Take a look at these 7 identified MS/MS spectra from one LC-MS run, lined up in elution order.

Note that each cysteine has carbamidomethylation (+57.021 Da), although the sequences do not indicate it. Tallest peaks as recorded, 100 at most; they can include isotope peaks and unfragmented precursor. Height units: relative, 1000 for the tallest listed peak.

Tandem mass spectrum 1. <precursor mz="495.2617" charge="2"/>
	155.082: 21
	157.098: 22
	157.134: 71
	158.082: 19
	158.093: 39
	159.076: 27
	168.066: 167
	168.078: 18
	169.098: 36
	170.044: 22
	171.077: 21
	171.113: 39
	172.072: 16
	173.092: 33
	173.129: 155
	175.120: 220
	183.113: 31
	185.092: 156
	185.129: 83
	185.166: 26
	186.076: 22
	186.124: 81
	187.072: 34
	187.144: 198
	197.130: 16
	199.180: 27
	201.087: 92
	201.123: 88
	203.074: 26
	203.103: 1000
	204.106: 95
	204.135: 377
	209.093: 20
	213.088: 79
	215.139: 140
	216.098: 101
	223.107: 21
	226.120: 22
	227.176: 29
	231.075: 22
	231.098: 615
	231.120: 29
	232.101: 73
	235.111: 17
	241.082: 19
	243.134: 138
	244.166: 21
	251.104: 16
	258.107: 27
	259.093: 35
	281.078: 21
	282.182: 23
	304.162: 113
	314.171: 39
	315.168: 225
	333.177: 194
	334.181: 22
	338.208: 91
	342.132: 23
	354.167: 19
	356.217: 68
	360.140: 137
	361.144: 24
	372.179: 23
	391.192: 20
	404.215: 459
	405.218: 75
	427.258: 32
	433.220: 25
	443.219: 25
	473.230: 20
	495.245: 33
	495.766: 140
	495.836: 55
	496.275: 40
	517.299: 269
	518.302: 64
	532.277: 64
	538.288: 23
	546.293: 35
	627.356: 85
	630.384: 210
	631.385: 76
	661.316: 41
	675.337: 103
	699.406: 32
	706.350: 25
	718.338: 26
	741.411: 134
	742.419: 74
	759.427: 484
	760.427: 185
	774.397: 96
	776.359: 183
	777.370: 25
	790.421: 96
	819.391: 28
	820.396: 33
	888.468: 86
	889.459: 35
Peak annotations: 204.135 y2 +GK, 333.177 y3 +E, 404.215 y4 +A, 517.299 y5 +L, 630.384 y6 +L, 759.427 y7 +E, 888.468 y8 +E, 231.098 b2 +TE, 360.140 b3 +E, 473.230 b4 +L, 186.124 y2-H2O, 315.168 y3-H2O, 741.411 y7-H2O, 213.088 b2-H2O, 342.132 b3-H2O, 203.103 a2, 157.134 internal LA-CO, 159.076 internal EG-CO, 173.092 internal AE-CO, 185.129 internal LA, 187.072 internal EG, 199.180 internal LL-CO, 201.087 internal AE, 215.139 internal EL-CO, 227.176 internal LL, 241.082 internal EE-H2O, 243.134 internal EL, 258.107 internal AEG, 259.093 internal EE, 314.171 internal LAE, 338.208 internal ELL-H2O, 354.167 internal EEL-H2O, 356.217 internal ELL, 372.179 internal EEL, 427.258 internal ELLA, 204.106 a2 isotope, 232.101 b2 isotope, 334.181 y3 isotope, 361.144 b3 isotope, 405.218 y4 isotope, 518.302 y5 isotope, 631.385 y6 isotope, 742.419 y7-H2O isotope, 760.427 y7 isotope
Proposed sequence: TEELLAEGK
Reliability: 99%
Elemental formula: C42H72N10O17; Cleavages seen: 7 of 8; Source protein: Succinate dehydrogenase [ubiquinone] flavoprotein subunit, mitochondrial (THAPSDRAFT_42475, B8CCT7); Observed mass: 988.509 Da

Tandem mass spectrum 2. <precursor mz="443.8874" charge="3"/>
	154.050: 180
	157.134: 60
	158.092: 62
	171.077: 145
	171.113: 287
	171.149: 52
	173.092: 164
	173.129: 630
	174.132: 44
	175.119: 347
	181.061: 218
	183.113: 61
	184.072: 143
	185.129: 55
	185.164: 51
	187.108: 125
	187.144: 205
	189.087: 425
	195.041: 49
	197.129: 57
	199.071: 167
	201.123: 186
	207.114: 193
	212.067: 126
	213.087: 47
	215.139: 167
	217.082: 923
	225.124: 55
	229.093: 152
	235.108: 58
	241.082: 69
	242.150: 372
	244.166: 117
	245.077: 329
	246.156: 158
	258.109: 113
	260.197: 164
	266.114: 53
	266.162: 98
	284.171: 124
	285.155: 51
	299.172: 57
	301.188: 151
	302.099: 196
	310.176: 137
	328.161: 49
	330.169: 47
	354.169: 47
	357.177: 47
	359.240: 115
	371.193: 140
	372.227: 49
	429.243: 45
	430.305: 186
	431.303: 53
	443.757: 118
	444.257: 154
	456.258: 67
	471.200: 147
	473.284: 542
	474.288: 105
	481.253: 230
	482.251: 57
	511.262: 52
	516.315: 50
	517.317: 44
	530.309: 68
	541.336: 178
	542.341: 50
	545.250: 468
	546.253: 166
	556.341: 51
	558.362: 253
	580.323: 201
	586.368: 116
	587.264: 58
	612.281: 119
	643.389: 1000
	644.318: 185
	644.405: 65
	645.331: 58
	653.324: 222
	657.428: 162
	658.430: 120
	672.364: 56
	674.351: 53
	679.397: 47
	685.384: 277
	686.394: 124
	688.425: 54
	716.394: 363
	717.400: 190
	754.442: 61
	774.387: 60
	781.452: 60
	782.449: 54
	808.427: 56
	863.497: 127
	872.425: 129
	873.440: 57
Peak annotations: 284.171 y2 +HK, 545.250 y5 +GGM[Oxidation], 644.318 y6 +V, 872.425 y8 +EV, 217.082 b2 +SE, 330.169 b3 +L, 587.264 b5 +QE, 266.162 y2-H2O, 471.200 y4-NH3, 481.253 y5-CH4SO, 580.323 y6-CH4SO, 808.427 y8-CH4SO, 199.071 b2-H2O, 189.087 a2, 546.253 y5 isotope
Proposed sequence: SELQEVVGGM[Oxidation]HK
Reliability: 99%
Elemental formula: C55H92N16O20S; Cleavages seen: 7 of 11; Source protein: RS24, ribosomal protein 24 40S small ribosomal subunit (RS24, B8C5V1); Observed mass: 1328.640 Da

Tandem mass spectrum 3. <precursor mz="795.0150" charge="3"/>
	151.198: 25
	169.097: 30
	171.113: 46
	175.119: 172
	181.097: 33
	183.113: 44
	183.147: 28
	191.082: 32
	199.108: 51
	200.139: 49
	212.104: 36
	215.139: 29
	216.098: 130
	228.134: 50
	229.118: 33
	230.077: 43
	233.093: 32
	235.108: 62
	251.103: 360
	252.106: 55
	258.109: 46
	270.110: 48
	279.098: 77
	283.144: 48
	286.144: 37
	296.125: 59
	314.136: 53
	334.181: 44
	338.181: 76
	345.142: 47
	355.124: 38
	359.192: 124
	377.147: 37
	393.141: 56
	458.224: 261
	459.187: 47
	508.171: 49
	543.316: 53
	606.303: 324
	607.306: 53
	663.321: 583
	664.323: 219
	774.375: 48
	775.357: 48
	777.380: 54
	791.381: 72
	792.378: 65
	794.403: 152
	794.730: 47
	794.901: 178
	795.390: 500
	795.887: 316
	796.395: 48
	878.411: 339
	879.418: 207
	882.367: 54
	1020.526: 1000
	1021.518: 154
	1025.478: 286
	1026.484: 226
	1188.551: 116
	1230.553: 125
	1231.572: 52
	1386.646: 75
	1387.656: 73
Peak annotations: 175.119 y1 +R, 338.181 y2 +Y, 606.303 y5 +PGN, 663.321 y6 +G, 791.381 y7 +Q, 878.411 y8 +S, 1025.478 y9 +F, 1188.551 y10 +Y, 1386.646 y12 +PT, 279.098 b2 +DY, 393.141 b3 +N, 508.171 b4 +D, 882.367 b7 +FNI, 251.103 a2, 171.113 internal PT-CO, 181.097 internal PT-H2O, 199.108 internal PT, 200.139 internal NI-CO, 212.104 internal GPG, 216.098 internal SQ, 228.134 internal NI, 229.118 internal ID, 230.077 internal ND, 235.108 internal FS, 296.125 internal DPT-H2O, 314.136 internal DPT, 377.147 internal NDF, 252.106 a2 isotope, 607.306 y5 isotope, 664.323 y6 isotope, 792.378 y7 isotope, 879.418 y8 isotope, 1026.484 y9 isotope, 1387.656 y12 isotope
Proposed sequence: DYNDFNIDPTYFSQGPGNYR
Reliability: 99%
Elemental formula: C107H143N27O36; Cleavages seen: 13 of 19; Source protein: Uncharacterized protein (THAPSDRAFT_22483, B8C0M3); Observed mass: 2382.023 Da

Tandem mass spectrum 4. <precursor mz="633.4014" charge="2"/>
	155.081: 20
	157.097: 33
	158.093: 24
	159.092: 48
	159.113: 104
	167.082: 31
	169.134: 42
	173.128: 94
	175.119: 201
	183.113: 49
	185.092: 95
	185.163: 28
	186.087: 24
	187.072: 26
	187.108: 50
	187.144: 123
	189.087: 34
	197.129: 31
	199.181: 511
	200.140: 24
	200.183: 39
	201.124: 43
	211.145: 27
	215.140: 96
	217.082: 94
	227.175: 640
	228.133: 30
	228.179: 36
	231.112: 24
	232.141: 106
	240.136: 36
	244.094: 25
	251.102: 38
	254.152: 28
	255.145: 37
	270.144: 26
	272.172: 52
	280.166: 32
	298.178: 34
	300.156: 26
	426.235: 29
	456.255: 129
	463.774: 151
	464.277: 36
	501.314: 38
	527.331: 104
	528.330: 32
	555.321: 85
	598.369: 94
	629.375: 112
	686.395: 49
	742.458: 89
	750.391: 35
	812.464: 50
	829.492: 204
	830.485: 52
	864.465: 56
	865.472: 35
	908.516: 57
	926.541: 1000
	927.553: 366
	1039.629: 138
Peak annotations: 175.119 y1 +R, 501.314 y4 +VNL, 629.375 y5 +Q, 742.458 y6 +L, 829.492 y7 +S, 926.541 y8 +P, 463.774 y8++, 1039.629 y9 +I, 227.175 b2 +LI, 158.093 y1-NH3, 812.464 y7-NH3, 199.181 a2, 157.097 internal PS-CO, 167.082 internal PS-H2O, 173.128 internal SL-CO, 183.113 internal SL-H2O, 185.092 internal PS, 200.140 internal QV-CO, 201.124 internal SL, 211.145 internal IP, 228.133 internal QV, 280.166 internal IPS-H2O, 298.178 internal IPS, 426.235 internal PSLQ, 200.183 a2 isotope, 228.179 b2 isotope, 464.277 y8++ isotope
Proposed sequence: LIIPSLQVNLR
Reliability: 99%
Elemental formula: C58H104N16O15; Cleavages seen: 7 of 10; Source protein: Metallo-beta-lactamase domain-containing protein (THAPSDRAFT_30659, B8CFH4); Observed mass: 1264.788 Da

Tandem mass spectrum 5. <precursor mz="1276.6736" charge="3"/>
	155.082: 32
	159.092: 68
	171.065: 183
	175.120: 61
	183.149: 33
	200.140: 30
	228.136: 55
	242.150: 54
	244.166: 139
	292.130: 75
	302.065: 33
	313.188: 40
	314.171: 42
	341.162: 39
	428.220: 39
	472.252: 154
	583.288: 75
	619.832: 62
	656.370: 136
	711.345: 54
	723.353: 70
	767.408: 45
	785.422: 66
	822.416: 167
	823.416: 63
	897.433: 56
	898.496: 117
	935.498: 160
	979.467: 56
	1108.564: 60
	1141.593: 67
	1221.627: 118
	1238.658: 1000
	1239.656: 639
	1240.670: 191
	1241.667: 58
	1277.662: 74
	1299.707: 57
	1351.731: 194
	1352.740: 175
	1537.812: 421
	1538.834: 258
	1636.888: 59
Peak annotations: 244.166 y2 +PK, 472.252 y4 +NN, 656.370 y6 +AI, 785.422 y7 +E, 898.496 y8 +L, 1141.593 y10 +GW, 1238.658 y11 +P, 619.832 y11++, 1351.731 y12 +L, 1537.812 y13 +W, 1636.888 y14 +V, 723.353 b6, 822.416 b7 +V, 935.498 b8 +L, 767.408 y7-H2O, 1221.627 y11-NH3, 155.082 internal PG, 200.140 internal QV-CO, 228.136 internal QV, 292.130 internal YQ, 314.171 internal LEA, 341.162 internal PGW, 583.288 internal PGWLE, 159.092 imm. W, 823.416 b7 isotope, 1239.656 y11 isotope, 1240.670 y11 2nd isotope, 1241.667 y11 3rd isotope, 1352.740 y12 isotope
Proposed sequence: AVYQFNVLLASSTSPATAAGNQVWLPGWLEAINNPK
Reliability: 90%
Elemental formula: C176H267N45O51; Cleavages seen: 13 of 35; Source protein: Photosystem I P700 chlorophyll a apoprotein A2 (psaB, A0T0M9); Observed mass: 3826.999 Da

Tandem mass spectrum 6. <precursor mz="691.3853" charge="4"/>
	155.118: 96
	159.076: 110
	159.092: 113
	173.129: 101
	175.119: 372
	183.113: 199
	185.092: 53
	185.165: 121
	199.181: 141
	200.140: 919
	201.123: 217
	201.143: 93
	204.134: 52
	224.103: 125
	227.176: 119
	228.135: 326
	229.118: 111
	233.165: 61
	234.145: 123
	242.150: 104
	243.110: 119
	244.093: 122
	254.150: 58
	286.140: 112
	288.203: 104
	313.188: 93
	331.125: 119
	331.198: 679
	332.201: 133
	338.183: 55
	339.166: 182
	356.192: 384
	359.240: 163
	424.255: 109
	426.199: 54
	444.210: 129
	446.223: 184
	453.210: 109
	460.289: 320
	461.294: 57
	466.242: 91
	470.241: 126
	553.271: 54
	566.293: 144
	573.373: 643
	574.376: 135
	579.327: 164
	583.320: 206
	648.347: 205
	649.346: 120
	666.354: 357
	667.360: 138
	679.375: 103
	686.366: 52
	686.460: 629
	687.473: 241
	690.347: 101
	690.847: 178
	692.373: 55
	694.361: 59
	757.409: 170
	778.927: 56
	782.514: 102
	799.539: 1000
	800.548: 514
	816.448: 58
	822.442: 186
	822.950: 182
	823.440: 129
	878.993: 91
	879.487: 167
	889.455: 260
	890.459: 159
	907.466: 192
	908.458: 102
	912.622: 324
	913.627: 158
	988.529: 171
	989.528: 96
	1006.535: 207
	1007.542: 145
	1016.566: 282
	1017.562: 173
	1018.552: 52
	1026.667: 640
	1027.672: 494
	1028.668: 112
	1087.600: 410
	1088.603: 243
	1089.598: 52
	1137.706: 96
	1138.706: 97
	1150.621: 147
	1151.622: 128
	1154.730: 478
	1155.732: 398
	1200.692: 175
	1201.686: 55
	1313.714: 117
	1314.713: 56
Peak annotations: 234.145 y2 +SK, 331.198 y3 +P, 446.223 y4 +D, 816.448 y7 +ELK, 1016.566 y9 +SL, 1087.600 y10 +A, 1200.692 y11 +L, 778.927 y15++, 822.442 y16++ +S, 878.993 y17++ +I, 466.242 b4, 579.327 b5 +L, 666.354 b6 +S, 907.466 b9 +PGS, 1006.535 b10 +V, 313.188 y3-H2O, 648.347 b6-H2O, 889.455 b9-H2O, 988.529 b10-H2O, 1150.621 b23-NH3++, 244.093 internal AGD, 286.140 internal GDL, 331.125 internal SAGD, 332.201 y3 isotope, 649.346 b6-H2O isotope, 667.360 b6 isotope, 822.950 y16++ isotope, 879.487 y17++ isotope, 890.459 b9-H2O isotope, 989.528 b10-H2O isotope, 1007.542 b10 isotope, 1017.562 y9 isotope, 1088.603 y10 isotope, 1089.598 y10 2nd isotope, 1201.686 y11 isotope
Proposed sequence: ITHNLSPGSVISAGDLLASLELKDPSK
Reliability: 90%
Elemental formula: C121H204N32O41; Cleavages seen: 14 of 26; Source protein: Acetyl-coa carboxylase (ACC, B5YMF5); Observed mass: 2761.512 Da

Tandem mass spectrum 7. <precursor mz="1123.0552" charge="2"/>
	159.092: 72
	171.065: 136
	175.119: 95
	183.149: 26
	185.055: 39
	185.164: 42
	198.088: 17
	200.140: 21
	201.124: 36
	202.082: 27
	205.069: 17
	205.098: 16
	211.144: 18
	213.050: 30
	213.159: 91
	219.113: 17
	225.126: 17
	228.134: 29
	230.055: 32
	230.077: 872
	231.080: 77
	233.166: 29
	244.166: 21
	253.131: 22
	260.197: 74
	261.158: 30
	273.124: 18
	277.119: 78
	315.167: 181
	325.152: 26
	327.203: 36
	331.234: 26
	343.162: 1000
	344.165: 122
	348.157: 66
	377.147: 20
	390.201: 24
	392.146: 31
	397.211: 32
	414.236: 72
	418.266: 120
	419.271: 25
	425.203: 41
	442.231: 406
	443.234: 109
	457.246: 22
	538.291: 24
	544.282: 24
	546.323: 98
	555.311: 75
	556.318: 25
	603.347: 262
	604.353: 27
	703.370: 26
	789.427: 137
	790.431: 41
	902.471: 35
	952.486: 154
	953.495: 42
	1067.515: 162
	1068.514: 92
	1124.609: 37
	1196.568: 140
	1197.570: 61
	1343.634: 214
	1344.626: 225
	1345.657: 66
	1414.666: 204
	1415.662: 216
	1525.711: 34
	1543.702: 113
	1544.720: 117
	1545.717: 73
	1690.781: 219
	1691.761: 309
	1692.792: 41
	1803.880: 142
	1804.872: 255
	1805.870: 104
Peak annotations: 260.197 y2 +IK, 331.234 y3 +A, 418.266 y4 +S, 546.323 y6 +GA, 603.347 y7 +G, 789.427 y8 +W, 952.486 y9 +Y, 1067.515 y10 +D, 1196.568 y11 +E, 1343.634 y12 +F, 1414.666 y13 +A, 1543.702 y14 +E, 1690.781 y15 +F, 1803.880 y16 +I, 230.077 b2 +DN, 343.162 b3 +L, 442.231 b4 +V, 555.311 b5 +I, 902.471 b8 +FEA, 1525.711 y14-H2O, 213.050 b2-NH3, 325.152 b3-H2O, 425.203 b4-NH3, 538.291 b5-NH3, 202.082 a2, 315.167 a3, 414.236 a4, 185.164 internal LV-CO, 200.140 internal NL-CO, 213.159 internal LV, 219.113 internal AF, 228.134 internal NL, 233.166 internal IF-CO, 261.158 internal IF, 277.119 internal FE, 327.203 internal NLV, 348.157 internal FEA, 390.201 internal IFE, 392.146 internal FED, 159.092 imm. W, 231.080 b2 isotope, 344.165 b3 isotope, 419.271 y4 isotope, 443.234 b4 isotope, 556.318 b5 isotope, 604.353 y7 isotope, 790.431 y8 isotope, 953.495 y9 isotope, 1068.514 y10 isotope, 1197.570 y11 isotope, 1344.626 y12 isotope, 1415.662 y13 isotope, 1804.872 y16 isotope, 1805.870 y16 2nd isotope
Proposed sequence: DNLVIFEAFEDYWGGASAIK
Reliability: 90%
Elemental formula: C105H149N23O32; Cleavages seen: 16 of 19; Source protein: Solute-binding protein family 5 domain-containing protein (THAPSDRAFT_bd938, B8LEL7); Observed mass: 2244.096 Da

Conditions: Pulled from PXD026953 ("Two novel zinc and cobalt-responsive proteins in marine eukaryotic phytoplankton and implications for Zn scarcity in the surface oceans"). Digestion: trypsin. The spectra were recorded on Q Exactive.